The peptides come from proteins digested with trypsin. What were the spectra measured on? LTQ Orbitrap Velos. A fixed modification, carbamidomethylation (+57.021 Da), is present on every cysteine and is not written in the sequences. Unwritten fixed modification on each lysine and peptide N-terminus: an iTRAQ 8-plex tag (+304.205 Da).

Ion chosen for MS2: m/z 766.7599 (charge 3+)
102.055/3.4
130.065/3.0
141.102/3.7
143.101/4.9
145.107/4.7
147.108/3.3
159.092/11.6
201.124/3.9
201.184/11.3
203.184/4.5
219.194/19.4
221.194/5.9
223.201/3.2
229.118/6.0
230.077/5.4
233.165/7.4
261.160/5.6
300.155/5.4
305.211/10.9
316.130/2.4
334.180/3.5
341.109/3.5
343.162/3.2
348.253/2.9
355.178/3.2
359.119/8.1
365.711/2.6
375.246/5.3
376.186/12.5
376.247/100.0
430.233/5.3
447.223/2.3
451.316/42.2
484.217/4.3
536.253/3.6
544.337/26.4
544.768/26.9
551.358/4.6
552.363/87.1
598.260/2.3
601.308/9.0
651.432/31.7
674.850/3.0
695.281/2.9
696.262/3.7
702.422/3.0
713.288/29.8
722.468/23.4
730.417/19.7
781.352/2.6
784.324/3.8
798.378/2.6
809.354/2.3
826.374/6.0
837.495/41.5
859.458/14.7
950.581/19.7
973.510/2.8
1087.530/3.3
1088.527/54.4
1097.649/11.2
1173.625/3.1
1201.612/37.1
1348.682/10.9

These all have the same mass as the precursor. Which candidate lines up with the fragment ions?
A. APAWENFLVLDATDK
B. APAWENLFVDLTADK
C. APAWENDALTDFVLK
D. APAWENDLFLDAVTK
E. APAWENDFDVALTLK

Candidate D: APAWENDLFLDAVTK.

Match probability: 99%
Assignments:
451.316,y1
552.363,y2
651.432,y3
722.468,y4
837.495,y5
950.581,y6
1097.649,y7
376.247,b1
544.337,b3
730.417,b4
859.458,b5
1088.527,b7
1201.612,b8
1348.682,b9
348.253,a1
702.422,a4
201.124,internal VT
229.118,internal DL
230.077,internal ND
233.165,internal LF-CO
261.160,internal LF
300.155,internal LDA
316.130,internal WE
341.109,internal END-H2O
343.162,internal NDL
355.178,internal PAW
359.119,internal END
376.186,internal DLF
447.223,internal FLDA
484.217,internal PAWE
598.260,internal PAWEN
713.288,internal PAWEND
102.055,imm. E
159.092,imm. W
305.211,whole tag